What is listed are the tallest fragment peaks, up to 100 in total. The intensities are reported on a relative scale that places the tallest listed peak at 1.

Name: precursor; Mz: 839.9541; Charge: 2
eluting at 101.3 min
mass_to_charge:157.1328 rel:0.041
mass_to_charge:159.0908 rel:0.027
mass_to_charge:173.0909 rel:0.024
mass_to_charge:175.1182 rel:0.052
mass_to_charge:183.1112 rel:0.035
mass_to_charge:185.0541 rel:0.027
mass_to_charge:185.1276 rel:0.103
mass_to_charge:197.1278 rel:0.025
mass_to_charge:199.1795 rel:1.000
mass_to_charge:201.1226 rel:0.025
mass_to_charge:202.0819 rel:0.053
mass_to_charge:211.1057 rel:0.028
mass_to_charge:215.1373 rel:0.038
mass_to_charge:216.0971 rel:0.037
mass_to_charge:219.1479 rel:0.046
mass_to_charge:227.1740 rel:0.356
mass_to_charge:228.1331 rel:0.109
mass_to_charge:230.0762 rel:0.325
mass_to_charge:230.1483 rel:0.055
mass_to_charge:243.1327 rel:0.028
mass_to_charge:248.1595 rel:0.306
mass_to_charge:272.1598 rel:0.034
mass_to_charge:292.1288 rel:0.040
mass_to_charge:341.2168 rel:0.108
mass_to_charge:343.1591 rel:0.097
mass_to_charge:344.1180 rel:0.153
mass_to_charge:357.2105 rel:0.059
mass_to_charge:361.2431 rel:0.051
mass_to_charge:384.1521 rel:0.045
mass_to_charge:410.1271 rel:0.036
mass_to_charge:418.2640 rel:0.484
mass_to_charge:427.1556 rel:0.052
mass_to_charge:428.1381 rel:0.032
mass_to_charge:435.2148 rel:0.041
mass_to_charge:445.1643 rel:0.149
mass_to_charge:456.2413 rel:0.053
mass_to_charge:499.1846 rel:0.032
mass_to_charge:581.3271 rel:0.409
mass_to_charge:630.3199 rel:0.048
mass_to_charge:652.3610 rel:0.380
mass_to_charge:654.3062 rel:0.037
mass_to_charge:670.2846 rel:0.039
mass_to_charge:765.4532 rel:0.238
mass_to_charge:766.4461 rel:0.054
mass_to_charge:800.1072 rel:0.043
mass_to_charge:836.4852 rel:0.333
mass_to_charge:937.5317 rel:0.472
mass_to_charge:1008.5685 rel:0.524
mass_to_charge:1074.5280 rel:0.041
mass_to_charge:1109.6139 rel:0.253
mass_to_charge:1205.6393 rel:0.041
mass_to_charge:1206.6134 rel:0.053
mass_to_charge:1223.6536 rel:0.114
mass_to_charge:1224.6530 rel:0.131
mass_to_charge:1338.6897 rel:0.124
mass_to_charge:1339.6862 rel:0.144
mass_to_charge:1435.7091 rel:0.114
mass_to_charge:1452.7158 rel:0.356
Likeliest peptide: LINDNTATALAYGITK [0.99]
Mods: none | Theoretical neutral mass: 1677.8938 Da | Cleavages seen: 13 of 15 | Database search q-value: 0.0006
Peak assignments:
248.1595: y2
361.2431: y3
418.2640: y4
581.3271: y5
652.3610: y6
765.4532: y7
836.4852: y8
937.5317: y9
1008.5685: y10
1109.6139: y11
1223.6536: y12
1338.6897: y13
1452.7158: y14
227.1740: b2
341.2168: b3
456.2413: b4
230.1483: y2-H2O
1205.6393: y12-H2O
1435.7091: y14-NH3
654.3062: b6-NH3
199.1795: a2
157.1328: int AL-CO
173.0909: int TA
185.1276: int AL
197.1278: int IT-H2O
202.0819: int ND-CO
215.1373: int IT
216.0971: int NT
228.1331: int IN
230.0762: int ND
272.1598: int GIT
292.1288: int AYG
343.1591: int IND
344.1180: int NDN
357.2105: int ATAL
445.1643: int NDNT
1224.6530: y12 M+1
1339.6862: y13 M+1

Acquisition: Digestion was done with trypsin. Spectra from Q Exactive.